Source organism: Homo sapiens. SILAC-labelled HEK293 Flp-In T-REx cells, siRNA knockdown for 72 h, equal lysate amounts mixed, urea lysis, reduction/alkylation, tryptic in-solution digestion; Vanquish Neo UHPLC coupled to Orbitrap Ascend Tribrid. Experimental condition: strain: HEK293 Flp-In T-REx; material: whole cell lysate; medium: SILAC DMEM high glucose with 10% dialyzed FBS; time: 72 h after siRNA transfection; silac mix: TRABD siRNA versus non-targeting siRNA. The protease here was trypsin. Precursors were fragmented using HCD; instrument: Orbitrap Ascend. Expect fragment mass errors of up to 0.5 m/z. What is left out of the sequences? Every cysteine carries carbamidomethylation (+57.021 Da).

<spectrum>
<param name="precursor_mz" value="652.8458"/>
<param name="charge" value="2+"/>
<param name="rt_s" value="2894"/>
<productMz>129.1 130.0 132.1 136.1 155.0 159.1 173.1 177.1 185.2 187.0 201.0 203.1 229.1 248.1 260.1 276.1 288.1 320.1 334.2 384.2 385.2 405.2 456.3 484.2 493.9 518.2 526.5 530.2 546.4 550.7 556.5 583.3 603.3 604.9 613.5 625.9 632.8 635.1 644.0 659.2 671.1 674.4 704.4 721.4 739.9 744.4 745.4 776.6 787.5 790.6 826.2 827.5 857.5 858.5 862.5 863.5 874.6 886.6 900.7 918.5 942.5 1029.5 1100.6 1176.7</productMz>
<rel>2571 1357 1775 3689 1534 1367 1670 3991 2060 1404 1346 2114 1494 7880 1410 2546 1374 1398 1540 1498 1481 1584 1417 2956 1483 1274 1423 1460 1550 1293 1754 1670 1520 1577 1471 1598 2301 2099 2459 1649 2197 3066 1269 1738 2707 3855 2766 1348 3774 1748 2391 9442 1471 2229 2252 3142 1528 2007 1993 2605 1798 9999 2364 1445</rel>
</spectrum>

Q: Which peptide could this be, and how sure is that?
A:
1. FQELLASPAYR[+10.0083], 0.99

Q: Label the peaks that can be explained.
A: 136.1 = imm. Y, 185.2 = y1, 248.1 = a2, 276.1 = b2, 405.2 = b3, 518.2 = b4, 603.3 = y5, 644.0 = p-H2O++, 674.4 = y6, 787.5 = y7, 858.5 = a8, 886.6 = b8, 900.7 = y8, 1029.5 = y9

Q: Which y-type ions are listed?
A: y1, y5, y6, y7, y8 and y9.

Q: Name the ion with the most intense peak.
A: The ion observed at m/z 1029.5 is y9. It represents the last 9 residues (ELLASPAYR), charge 1+.